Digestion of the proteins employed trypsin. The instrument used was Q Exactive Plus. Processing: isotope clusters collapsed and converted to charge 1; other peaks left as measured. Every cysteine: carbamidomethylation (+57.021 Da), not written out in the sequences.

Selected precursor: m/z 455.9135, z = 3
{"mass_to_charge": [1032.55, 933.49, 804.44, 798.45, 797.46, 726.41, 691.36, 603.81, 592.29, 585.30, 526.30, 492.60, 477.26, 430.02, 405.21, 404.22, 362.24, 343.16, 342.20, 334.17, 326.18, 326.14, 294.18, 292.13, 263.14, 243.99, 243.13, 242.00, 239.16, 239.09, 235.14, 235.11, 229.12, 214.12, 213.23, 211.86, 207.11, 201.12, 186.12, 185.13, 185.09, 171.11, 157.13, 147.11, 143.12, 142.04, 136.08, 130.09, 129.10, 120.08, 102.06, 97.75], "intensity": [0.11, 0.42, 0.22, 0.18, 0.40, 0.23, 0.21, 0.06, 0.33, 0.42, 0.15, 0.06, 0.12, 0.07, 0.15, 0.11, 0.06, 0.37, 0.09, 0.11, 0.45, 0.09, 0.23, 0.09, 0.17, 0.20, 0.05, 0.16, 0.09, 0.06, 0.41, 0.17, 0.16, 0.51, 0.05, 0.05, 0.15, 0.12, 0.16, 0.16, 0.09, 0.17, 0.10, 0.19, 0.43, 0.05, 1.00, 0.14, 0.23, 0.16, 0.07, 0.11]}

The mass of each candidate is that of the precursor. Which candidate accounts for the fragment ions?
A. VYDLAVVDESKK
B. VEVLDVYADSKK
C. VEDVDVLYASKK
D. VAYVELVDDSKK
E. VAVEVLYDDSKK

VAYVELVDDSKK, labeled D.

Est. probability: 99%
Ion assignments: 102.06: Imm-E, 129.10: y_1-18, 130.09: y_1-17, 136.08: Imm-Y, 143.12: a_2, 147.11: y_1, 171.11: b_2, 334.17: b_3, 342.20: internal-VEL, 362.24: y_3, 477.26: y_4, 592.29: y_5, 691.36: y_6, 804.44: y_7, 933.49: y_8, 1032.55: y_9